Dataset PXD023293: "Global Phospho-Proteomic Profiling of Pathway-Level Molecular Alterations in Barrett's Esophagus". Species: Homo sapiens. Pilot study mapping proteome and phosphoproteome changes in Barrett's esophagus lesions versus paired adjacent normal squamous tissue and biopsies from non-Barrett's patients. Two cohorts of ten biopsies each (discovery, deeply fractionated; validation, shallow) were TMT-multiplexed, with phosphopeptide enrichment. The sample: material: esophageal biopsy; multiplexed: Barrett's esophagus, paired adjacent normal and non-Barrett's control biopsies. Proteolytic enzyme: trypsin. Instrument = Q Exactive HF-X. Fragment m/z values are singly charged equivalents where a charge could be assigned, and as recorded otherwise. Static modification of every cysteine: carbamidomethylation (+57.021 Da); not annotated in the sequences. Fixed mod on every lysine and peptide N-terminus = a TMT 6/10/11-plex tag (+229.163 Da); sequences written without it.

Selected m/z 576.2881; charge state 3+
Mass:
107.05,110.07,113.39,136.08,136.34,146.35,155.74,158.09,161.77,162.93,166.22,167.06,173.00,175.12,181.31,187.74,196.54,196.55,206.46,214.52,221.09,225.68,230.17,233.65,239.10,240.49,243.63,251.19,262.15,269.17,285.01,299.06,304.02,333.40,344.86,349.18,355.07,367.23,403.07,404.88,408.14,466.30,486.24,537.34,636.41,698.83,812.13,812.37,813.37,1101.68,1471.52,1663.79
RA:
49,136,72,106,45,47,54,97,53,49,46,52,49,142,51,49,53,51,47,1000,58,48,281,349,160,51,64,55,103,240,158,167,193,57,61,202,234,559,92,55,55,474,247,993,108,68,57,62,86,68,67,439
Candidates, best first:
  HVAVTNM[Oxidation]NEHSSR - 0.99
Theoretical neutral mass: 1725.8420 Da
Mass error: +0.3 ppm
Matched intensity: 50%
Cleavages seen: 8 of 12
Neutral mass: 1725.842 Da
Assignments:
175.12	y1 +R
262.15	y2 +S
349.18	y3 +S
486.24	y4 +H
243.63	y4(2+)
367.23	b1 +H
466.30	b2 +V
233.65	b2(2+)
537.34	b3 +A
269.17	b3(2+)
636.41	b4 +V
158.09	y1-17
812.37	y7-64
110.07	imm H
230.17	tag ion